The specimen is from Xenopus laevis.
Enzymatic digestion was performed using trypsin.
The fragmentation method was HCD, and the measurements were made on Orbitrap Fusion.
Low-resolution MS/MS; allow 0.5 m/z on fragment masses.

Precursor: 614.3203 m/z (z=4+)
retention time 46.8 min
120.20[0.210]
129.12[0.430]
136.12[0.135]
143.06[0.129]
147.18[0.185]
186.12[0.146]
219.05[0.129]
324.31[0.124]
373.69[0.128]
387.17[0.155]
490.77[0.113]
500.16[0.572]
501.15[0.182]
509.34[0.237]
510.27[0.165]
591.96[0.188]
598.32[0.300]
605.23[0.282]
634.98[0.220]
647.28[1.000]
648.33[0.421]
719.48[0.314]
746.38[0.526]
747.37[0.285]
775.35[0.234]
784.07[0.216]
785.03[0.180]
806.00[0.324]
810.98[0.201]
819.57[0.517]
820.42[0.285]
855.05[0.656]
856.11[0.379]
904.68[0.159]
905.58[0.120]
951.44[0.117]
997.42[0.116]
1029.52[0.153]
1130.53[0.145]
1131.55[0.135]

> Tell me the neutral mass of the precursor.
That works out to 2453.252 Da: (m/z − 1.00728) × 4.

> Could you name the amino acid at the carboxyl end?
Lysine [K].

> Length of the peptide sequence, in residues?
Residues: 22.

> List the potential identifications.
1. RTELFVAAEGIHTGQFVYCGKK [99%]

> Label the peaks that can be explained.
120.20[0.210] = unassigned
129.12[0.430] = a1
136.12[0.135] = Y immonium
143.06[0.129] = unassigned
147.18[0.185] = y1
186.12[0.146] = unassigned
219.05[0.129] = unassigned
324.31[0.124] = b5++
373.69[0.128] = b6++
387.17[0.155] = b3
490.77[0.113] = unassigned
500.16[0.572] = b4
501.15[0.182] = b4 isotope
509.34[0.237] = b9++
510.27[0.165] = unassigned
591.96[0.188] = unassigned
598.32[0.300] = y5
605.23[0.282] = unassigned
634.98[0.220] = unassigned
647.28[1.000] = b5
648.33[0.421] = b5 isotope
719.48[0.314] = y13++
746.38[0.526] = b6
747.37[0.285] = b6 isotope
775.35[0.234] = y14-NH3++ or y14-H2O++
784.07[0.216] = y14++
785.03[0.180] = unassigned
806.00[0.324] = b15++
810.98[0.201] = unassigned
819.57[0.517] = y15++
820.42[0.285] = unassigned
855.05[0.656] = y16++
856.11[0.379] = unassigned
904.68[0.159] = y17++
905.58[0.120] = unassigned
951.44[0.117] = unassigned
997.42[0.116] = unassigned
1029.52[0.153] = y9
1130.53[0.145] = y10
1131.55[0.135] = unassigned

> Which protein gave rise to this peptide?
Large ribosomal subunit protein uL2 (rpl8, P41116), residues 72 to 93 (other genes whose proteins hold it: 1).